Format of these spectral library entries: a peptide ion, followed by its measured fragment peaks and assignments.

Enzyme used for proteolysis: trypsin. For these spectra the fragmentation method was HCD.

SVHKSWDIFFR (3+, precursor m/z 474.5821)
103.076[0.121]
110.072[0.556] <imm. H>
114.092[0.065]
120.081[0.251] <imm. F>
129.102[0.280]
130.065[0.167]
132.081[0.024]
133.086[0.079]
136.076[0.178]
143.118[0.032]
147.102[0.088]
147.113[0.060]
158.093[0.085] <y1-NH3>
159.092[0.089] <imm. W>
159.113[1.000] <a2>
171.113[0.034]
175.119[0.299] <y1>
177.112[0.034]
181.084[0.032]
181.098[0.026]
183.149[0.024]
187.108[0.091] <b2>
190.098[0.063]
195.100[0.034]
199.108[0.057]
201.124[0.088] <internal DI-CO>
213.240[0.411]
213.253[0.172]
226.119[0.034]
229.119[0.022] <internal DI>
233.164[0.025] <internal IF-CO>
237.134[0.022] <internal VH>
248.151[0.079]
249.091[0.029]
255.121[0.071]
256.143[0.055]
261.159[0.024] <internal IF>
266.162[0.161] <internal HK>
267.150[0.060] <internal FF-CO>
276.102[0.137]
288.203[0.071]
295.145[0.033] <internal FF>
305.160[0.101] <y2-NH3>
306.157[0.068] <b3-H2O>
322.188[0.271] <y2>
324.167[0.107] <b3>
377.151[0.065]
410.203[0.028]
417.246[0.023]
452.229[0.055] <y3-NH3>
452.262[0.054] <b4>
469.256[0.706] <y3>
471.269[0.022]
488.252[0.027]
516.315[0.065]
549.790[0.024] <y8²⁺>
582.340[0.387] <y4>
654.298[0.111]
697.368[0.207] <y5>
840.400[0.065] <b7>
883.444[0.090] <y6>
952.466[0.031] <y7-H2O>
970.478[0.305] <y7>
1098.570[0.093] <y8>
Chance of being right: 99%

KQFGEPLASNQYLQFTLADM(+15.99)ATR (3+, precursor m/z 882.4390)
101.071[0.208] <imm. Q>
120.081[0.224] <imm. F>
129.103[0.269]
136.076[0.650] <imm. Y>
175.119[0.271] <y1>
183.149[0.220] <internal PL-CO>
187.072[0.123] <internal GE>
202.082[0.149] <internal SN>
211.145[0.154] <internal PL>
231.113[0.126]
240.134[0.126] <b2-NH3>
242.150[0.235] <internal LQ>
243.109[0.193] <internal NQ>
249.161[0.135]
257.161[0.101] <b2>
276.134[0.104] <internal QF>
276.167[0.170] <y2>
282.181[0.181] <internal PLA>
313.114[0.112]
330.141[0.162] <internal SNQ>
334.140[0.093] <internal FGE>
347.203[0.156] <y3>
359.173[0.150]
369.213[0.107] <internal PLAS>
401.177[0.095] <internal ASNQ>
405.213[0.094] <internal QYL>
406.172[0.104] <internal NQY>
430.241[0.426] <y4-CH4SO>
462.198[0.104] <internal QFGE>
483.256[0.097] <internal PLASN>
493.205[0.104] <internal SNQY>
494.240[0.368] <y4>
544.279[0.102]
545.267[0.277] <y5-CH4SO>
576.278[0.125] <y10-H2O²⁺>
590.294[0.799] <b5>
600.805[0.268] <b11²⁺>
609.266[0.541] <y5>
611.315[0.276] <internal PLASNQ>
616.306[0.604] <y6-CH4SO>
680.303[0.952] <y6>
682.836[0.093]
729.391[0.342] <y7-CH4SO>
774.378[0.146]
793.387[0.556] <y7>
800.431[0.400] <b7>
830.437[0.786] <y8-CH4SO>
871.468[0.460] <b8>
887.461[0.101]
894.436[1.000] <y8>
958.499[0.176] <b9>
977.506[0.734] <y9-CH4SO>
1041.505[0.826] <y9>
1072.542[0.172] <b10>
1088.538[0.200]
1105.564[0.564] <y10-CH4SO>
1152.543[0.215] <y10-NH3>
1169.564[0.566] <y10>
1200.602[0.312] <b11>
1218.651[0.301] <y11-CH4SO>
1282.649[0.310] <y11>
1363.670[0.215] <b12>
1381.708[0.130] <y12-CH4SO>
1476.747[0.156] <b13>
Chance of being right: 99%

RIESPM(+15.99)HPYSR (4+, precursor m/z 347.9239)
102.055[0.085] <imm. E>
110.072[0.268] <imm. H>
112.088[0.037] <imm. R-NH3>
115.087[0.033]
119.050[0.081]
120.081[0.046]
129.066[0.026]
129.103[0.135]
130.087[0.049]
136.076[1.000] <imm. Y>
139.051[0.032]
147.113[0.145]
153.103[0.038]
156.077[0.184]
157.061[0.068]
157.109[0.092] <y1-H2O>
157.134[0.053]
158.093[0.046] <y1-NH3>
173.129[0.030]
174.135[0.105]
175.119[0.160] <y1>
181.098[0.068]
185.056[0.087]
185.129[0.029]
192.102[0.033]
193.109[0.034]
197.129[0.050]
204.135[0.026]
207.114[0.017]
213.920[0.110]
213.933[0.109]
215.140[0.027]
221.104[0.071]
225.171[0.061]
233.129[0.042]
234.145[0.017]
242.198[0.202] <a2>
245.096[0.069] <internal PM(+15.99)>
245.125[0.016] <y2-NH3>
250.119[0.041]
261.637[0.087] <y4²⁺>
262.152[0.080] <y2>
270.193[0.274] <b2>
270.208[0.016]
272.136[0.016]
289.163[0.060]
318.157[0.041]
329.183[0.035]
330.167[0.032] <y5²⁺>
339.669[0.032]
371.241[0.123] <a3>
382.155[0.027] <internal PM(+15.99)H>
399.236[0.254] <b3>
425.215[0.143] <y3>
452.228[0.081]
458.274[0.033] <a4>
486.269[0.031] <b4>
505.241[0.017] <y4-NH3>
511.251[0.018]
522.268[0.547] <y4>
582.286[0.079]
659.328[0.143] <y5>
673.387[0.032]
742.364[0.030] <y6-CH4SO>
Chance of being right: 99%